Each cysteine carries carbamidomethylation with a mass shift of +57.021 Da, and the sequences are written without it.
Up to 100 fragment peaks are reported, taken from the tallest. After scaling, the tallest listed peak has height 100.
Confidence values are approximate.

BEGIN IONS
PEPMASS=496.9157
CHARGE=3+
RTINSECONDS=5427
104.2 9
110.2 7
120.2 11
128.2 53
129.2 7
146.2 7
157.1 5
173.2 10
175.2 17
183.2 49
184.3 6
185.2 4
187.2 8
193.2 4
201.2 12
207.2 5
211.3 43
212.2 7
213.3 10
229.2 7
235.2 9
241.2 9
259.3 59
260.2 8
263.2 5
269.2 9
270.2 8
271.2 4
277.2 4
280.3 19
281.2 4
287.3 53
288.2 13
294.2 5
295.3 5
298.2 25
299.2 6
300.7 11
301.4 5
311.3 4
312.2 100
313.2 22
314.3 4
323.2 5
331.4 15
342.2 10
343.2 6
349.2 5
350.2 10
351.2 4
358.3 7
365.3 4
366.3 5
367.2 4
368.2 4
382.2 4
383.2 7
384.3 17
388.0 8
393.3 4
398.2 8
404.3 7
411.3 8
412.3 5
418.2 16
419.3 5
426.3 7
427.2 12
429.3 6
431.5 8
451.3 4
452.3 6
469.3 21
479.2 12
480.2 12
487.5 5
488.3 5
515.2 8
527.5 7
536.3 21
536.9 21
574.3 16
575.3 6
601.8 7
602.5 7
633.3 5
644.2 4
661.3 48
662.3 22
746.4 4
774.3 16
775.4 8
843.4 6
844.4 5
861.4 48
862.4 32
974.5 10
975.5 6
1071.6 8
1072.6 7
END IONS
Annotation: 312.2 [y2]; 259.3 [a2]; 287.3 [b2]; 661.3 [y5]; 861.4 [y7]; 862.4 [y7 iso1]; 662.3 [y5 iso1]; 536.3 [y9++]; 175.2 [y1]; 418.2 [b3]; 774.3 [y6]; 574.3 [y4]; 331.4 [y5++]; 427.2 [y3]; 120.2 [Imm-F]; 974.5 [y8]; 269.2 [b2-H2O]; 104.2 [Imm-M]; 431.5 [y7++]; 775.4 [y6 iso1]; 1071.6 [y9]; 515.2 [b4]; 975.5 [y8 iso1]; 575.3 [y4 iso1]; 294.2 [y2-H2O]; 419.3 [b3 iso1]
First choice: (+26.02)-LM(+15.99)MPISLSFDHR (prob. 85%)
PTMs: an acetaldehyde adduct on the N-terminus and oxidation on M2
Share of listed intensity explained: 45%
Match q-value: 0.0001
Neutral mass: 1487.725 Da
Order taken from the database: L1-M2

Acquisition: Experimental condition: organism: Salmonella enterica serovar Typhimurium; material: cells; medium: M9CA medium with glucose. The digest was prepared with trypsin. MS used: Orbitrap Fusion Lumos. MS2 resolution: low (0.5 m/z tolerance).